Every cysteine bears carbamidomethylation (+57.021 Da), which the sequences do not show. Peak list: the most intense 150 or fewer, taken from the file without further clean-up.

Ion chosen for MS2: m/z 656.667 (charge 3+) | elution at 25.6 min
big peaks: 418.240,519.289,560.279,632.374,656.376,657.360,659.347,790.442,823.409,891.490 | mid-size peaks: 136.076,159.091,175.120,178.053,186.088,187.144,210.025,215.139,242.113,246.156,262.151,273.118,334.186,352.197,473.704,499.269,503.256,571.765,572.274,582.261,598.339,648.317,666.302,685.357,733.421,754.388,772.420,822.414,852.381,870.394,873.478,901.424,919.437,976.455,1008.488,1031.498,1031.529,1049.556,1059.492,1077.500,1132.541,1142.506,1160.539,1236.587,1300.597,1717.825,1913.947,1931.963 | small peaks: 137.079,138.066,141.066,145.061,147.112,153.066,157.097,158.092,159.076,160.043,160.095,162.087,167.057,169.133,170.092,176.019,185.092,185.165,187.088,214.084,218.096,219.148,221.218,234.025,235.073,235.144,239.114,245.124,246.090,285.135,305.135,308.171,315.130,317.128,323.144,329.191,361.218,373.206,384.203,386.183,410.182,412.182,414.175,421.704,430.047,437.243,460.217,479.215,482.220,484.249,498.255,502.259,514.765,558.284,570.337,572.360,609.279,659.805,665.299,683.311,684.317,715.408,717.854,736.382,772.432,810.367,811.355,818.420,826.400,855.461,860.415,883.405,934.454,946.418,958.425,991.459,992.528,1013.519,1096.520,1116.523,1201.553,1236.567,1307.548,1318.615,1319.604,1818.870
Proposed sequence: ITHFVSSM(ox)GTTGTITGVSR
Probability: 99%
Theoretical neutral mass: 1966.9782 Da
Precursor neutral mass: 1966.979 Da
Residues the ladder does not order: I1-T2, S7-M8
Ion assignments: y1 at 175.120, y2 at 262.151, y3 at 361.218, y4 at 418.240, y5 at 519.289, y6 at 632.374, y7 at 733.421, y8 at 790.442, y9 at 891.490, y10 at 992.528, y11 at 1049.556, b2 at 215.139, b3 at 352.197, b4 at 499.269, b5 at 598.339, b6 at 685.357, b8 at 919.437, b8++ at 460.217, b9 at 976.455, b10 at 1077.500, y1-NH3 at 158.092, y2-NH3 at 245.124, y5-NH3 at 502.259, y6-NH3++ at 308.171, y7-H2O at 715.408, y8-H2O at 772.432, y9-H2O at 873.478, y9-H2O++ at 437.243, b3-H2O at 334.186, b7-H2O at 754.388, b8-H2O at 901.424, b10-H2O at 1059.492, b11-H2O at 1160.539, b12-H2O++ at 609.279, b13-H2O at 1318.615, b13-H2O++ at 659.805, a2 at 187.144, a5 at 570.337, internal-GT-H2O at 141.066, internal-GV at 157.097, internal-GT at 159.076, internal-SM(ox) at 235.073, internal-TH at 239.114, internal-HF at 285.135, internal-TGTI at 373.206, internal-HFV at 384.203, internal-THF at 386.183

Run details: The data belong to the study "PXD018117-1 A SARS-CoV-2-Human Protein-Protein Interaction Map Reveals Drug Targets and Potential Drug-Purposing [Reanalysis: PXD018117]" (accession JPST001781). Tagged SARS-CoV-2 proteins expressed in human cells, affinity purified with interacting host proteins, digested and analysed by LC-MS/MS on a Q Exactive Plus; results processed with MaxQuant. The digest was prepared with trypsin. The spectra were recorded on Q Exactive Plus.